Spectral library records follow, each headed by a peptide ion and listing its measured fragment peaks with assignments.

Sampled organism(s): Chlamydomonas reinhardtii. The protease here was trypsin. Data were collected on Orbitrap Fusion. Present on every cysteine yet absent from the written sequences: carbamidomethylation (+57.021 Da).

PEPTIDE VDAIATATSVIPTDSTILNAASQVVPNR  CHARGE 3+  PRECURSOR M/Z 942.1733
215.103	24	b2
228.133	21	internal LN
286.140	116	b3
289.162	23	y2
300.155	25	internal DAI
314.134	51	internal PTD
357.176	38	?
368.203	33	y3-H2O
369.186	71	y3-NH3
371.191	55	internal DAIA
371.230	25	a4
383.155	22	?
386.214	999	y3
399.225	31	b4
401.166	14	internal PTDS
440.213	27	?
454.230	30	?
466.193	40	?
468.250	22	?
470.262	48	b5
484.200	50	?
485.283	223	y4
525.269	29	?
553.297	35	b6-H2O
567.311	13	?
571.302	33	b6
584.352	84	y5
597.286	49	?
615.293	50	internal PTDSTI
624.335	81	b7-H2O
626.329	14	?
642.348	47	b7
710.375	24	?
712.411	58	y6
725.379	42	b8-H2O
728.380	38	?
743.393	33	b8
794.400	56	?
795.413	23	?
799.441	148	y7
812.416	56	b9-H2O
842.426	27	?
870.477	165	y8
893.469	51	?
896.447	27	?
911.482	100	b10-H2O
913.457	65	?
929.486	20	b10
967.480	13	?
995.446	35	?
1024.568	65	b11-H2O
1026.549	21	?
1038.524	22	y10-NH3
1042.567	46	b11
1055.557	198	y10
1108.527	24	?
1151.612	13	y11-NH3
1168.641	185	y11
1281.714	41	y12
1282.682	14	?
1298.658	36	?
1397.719	30	?
1469.810	14	y14
1782.932	104	y17
Probability: 99%

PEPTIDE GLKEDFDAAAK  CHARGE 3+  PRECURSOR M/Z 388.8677
84.081	568	immonium K-NH3
85.076	317	?
86.097	381	immonium L/I
87.045	64	?
87.056	163	?
88.040	185	immonium D
88.076	123	?
89.060	422	?
89.071	114	?
95.086	62	?
97.065	301	?
98.072	491	?
99.044	125	?
99.092	121	?
101.060	202	?
101.071	467	?
103.039	121	?
103.087	151	?
109.065	229	?
111.081	115	?
113.060	122	?
114.066	250	?
115.050	141	?
115.076	192	?
117.066	201	?
119.082	180	?
120.081	999	immonium F
121.101	62	?
123.081	320	?
127.075	66	?
129.055	117	?
129.102	779	y1-H2O
130.086	234	y1-NH3
131.070	135	?
133.086	532	?
137.096	62	?
139.075	139	?
141.091	155	?
143.081	144	?
143.118	642	a2
147.112	387	y1
169.086	865	?
171.113	177	b2
173.128	97	?
177.112	199	?
183.101	234	?
187.071	115	?
187.096	136	?
218.150	435	y2
223.063	145	?
225.148	117	?
254.149	110	?
258.108	110	internal DAA
289.186	281	y3
299.061	63	?
323.019	165	?
327.200	146	?
331.677	214	?
360.224	371	y4
371.228	101	internal LKE
373.170	101	internal KED
475.248	269	y5
543.276	294	b5
635.266	68	?
Probability: 99%

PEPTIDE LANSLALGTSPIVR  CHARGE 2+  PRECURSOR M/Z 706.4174
97.461	177	?
120.081	118	?
129.102	114	?
136.075	144	?
157.134	117	a2
175.118	199	y1
185.129	134	b2
226.119	104	?
454.976	116	?
729.424	961	y7
842.503	732	y8
913.542	999	y9
1026.629	152	y10
1113.672	180	y11
Probability: 99%

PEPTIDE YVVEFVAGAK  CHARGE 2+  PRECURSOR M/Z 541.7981
84.081	53	immonium K-NH3
86.097	202	?
110.072	58	?
120.080	70	immonium F
129.101	64	y1-H2O
136.075	944	immonium Y
229.116	73	internal VE
235.122	57	?
235.144	999	a2
263.138	308	b2
275.170	191	y3
346.206	201	y4
445.274	82	y5
592.344	200	y6
721.386	202	y7
820.451	513	y8
Probability: 99%